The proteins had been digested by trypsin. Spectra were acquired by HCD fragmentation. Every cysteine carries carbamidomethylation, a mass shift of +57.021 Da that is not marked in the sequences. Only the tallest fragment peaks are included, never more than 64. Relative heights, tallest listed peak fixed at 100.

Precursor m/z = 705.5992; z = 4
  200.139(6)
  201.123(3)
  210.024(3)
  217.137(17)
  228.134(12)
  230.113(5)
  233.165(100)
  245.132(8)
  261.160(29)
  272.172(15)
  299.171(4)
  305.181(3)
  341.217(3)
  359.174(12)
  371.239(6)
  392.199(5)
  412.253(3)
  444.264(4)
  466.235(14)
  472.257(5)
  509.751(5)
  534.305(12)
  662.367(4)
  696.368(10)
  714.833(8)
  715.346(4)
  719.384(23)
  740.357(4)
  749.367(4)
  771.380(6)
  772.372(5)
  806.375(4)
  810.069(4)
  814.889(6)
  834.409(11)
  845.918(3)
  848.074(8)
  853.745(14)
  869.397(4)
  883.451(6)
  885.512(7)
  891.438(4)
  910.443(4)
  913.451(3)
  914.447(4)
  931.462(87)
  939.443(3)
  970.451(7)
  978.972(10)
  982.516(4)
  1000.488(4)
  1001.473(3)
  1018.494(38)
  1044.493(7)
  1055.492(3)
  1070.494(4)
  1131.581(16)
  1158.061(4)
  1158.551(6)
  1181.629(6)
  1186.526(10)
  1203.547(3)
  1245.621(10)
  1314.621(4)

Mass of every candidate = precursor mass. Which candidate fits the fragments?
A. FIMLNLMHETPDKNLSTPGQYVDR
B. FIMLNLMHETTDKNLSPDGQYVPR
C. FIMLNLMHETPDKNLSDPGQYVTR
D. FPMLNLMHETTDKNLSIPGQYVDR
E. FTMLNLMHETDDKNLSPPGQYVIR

Candidate B, FIMLNLMHETTDKNLSPDGQYVPR. b and y ions matched to peaks: 12 for A, 23 for B, 12 for C, 3 for D and 1 for E.

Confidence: 0.99
Ions assigned:
200.139 → LN-CO internal
201.123 → LS internal
217.137 → IM-CO internal
228.134 → LN internal
233.165 → a2
245.132 → IM internal
261.160 → b2
272.172 → y2
341.217 → LNL internal
359.174 → MLN internal
371.239 → y3
392.199 → b3
466.235 → y8 2+
472.257 → IMLN internal
509.751 → y9 2+
534.305 → y4
662.367 → y5
714.833 → b12-H2O 2+
719.384 → y6
772.372 → y20 3+
810.069 → y21 3+
834.409 → y7
845.918 → y15 2+
853.745 → y22 3+
891.438 → y23 3+
910.443 → y16 2+
913.451 → y8-H2O
914.447 → y8-H2O iso1
931.462 → y8
970.451 → y17-NH3 2+
978.972 → y17 2+
1000.488 → y9-H2O
1001.473 → y9-NH3
1018.494 → y9
1044.493 → y18 2+
1131.581 → y10
1158.061 → y20 2+
1245.621 → y11
1314.621 → b11-NH3